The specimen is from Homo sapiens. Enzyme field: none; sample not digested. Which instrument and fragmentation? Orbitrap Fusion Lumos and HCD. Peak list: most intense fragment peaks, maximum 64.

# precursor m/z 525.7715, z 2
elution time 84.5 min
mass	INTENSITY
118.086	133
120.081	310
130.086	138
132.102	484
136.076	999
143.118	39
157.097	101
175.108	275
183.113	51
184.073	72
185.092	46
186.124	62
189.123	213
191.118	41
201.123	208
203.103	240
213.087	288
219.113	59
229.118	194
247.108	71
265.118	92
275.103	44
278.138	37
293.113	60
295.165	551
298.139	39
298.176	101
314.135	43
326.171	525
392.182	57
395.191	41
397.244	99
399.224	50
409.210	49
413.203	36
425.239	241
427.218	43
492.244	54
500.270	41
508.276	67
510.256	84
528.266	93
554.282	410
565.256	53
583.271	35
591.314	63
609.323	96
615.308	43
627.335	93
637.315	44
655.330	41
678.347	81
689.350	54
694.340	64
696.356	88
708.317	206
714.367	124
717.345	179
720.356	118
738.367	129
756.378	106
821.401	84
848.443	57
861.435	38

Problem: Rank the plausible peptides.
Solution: TTPDIVEYL (confidence 0.99)

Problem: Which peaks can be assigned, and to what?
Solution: 132.10 (y1), 136.08 (imm. Y), 175.11 (a2), 185.09 (b2-H2O), 203.10 (b2), 295.17 (y2), 314.14 (internal-TPD), 326.17 (internal-PDI), 392.18 (internal-VEY), 425.24 (internal-PDIV), 427.22 (internal-TPDI), 500.27 (a5), 510.26 (b5-H2O), 528.27 (b5), 554.28 (internal-PDIVE), 609.32 (b6-H2O), 627.34 (b6), 717.35 (internal-PDIVEY), 738.37 (b7-H2O), 756.38 (b7), 848.44 (y7)

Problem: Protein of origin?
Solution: Ester hydrolase C11orf54 (C11orf54, Q9H0W9), residues 283 to 291.